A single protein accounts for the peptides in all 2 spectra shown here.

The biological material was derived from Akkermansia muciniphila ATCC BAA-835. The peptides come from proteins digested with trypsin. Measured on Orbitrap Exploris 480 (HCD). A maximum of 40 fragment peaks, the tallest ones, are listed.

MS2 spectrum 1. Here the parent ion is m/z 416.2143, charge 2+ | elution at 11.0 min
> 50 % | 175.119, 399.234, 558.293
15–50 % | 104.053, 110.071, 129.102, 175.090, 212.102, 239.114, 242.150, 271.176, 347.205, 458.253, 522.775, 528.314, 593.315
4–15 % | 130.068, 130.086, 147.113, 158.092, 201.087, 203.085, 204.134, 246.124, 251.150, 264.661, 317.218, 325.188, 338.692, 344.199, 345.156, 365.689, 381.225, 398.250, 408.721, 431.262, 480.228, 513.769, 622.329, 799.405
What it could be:
1) THIAMMK: 99%
Fragment ions: 147.113 (y1), 480.228 (y4), 593.315 (y5), 365.689 (y6++), 239.114 (b2), 129.102 (y1-H2O), 130.086 (y1-NH3), 104.053 (imm. M), 110.071 (imm. H)

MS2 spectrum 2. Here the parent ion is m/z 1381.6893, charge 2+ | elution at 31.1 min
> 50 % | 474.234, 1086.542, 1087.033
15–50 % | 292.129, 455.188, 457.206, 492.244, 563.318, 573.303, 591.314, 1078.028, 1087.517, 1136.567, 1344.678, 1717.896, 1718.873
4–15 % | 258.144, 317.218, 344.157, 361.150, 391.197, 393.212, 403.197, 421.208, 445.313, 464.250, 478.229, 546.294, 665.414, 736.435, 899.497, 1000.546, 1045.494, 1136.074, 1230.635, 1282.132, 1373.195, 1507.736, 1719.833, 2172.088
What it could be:
1) SIGYAVPDNQPLYNTETYAGYKLGK: 99%
Fragment ions: 317.218 (y3), 445.313 (y4), 736.435 (y7), 899.497 (y8), 1000.546 (y9), 1230.635 (y11), 1344.678 (y12), 1507.736 (y13), 1086.542 (y19++), 1136.074 (y20++), 258.144 (b3), 421.208 (b4), 492.244 (b5), 591.314 (b6), 1045.494 (b10), 1078.028 (y19-NH3++), 403.197 (b4-H2O), 474.234 (b5-H2O), 573.303 (b6-H2O), 393.212 (a4), 464.250 (a5), 563.318 (a6), 292.129 (internal GYA), 391.197 (internal LYN), 455.188 (internal PDNQ), 1136.567 (y20++ isotope)

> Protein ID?
Class II aldolase/adducin family protein (Amuc_1829, B2UN36).

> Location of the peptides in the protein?
THIAMMK (113-119), SIGYAVPDNQPLYNTETYAGYKLGK (244-268).

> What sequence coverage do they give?
32 out of 271 residues (12%).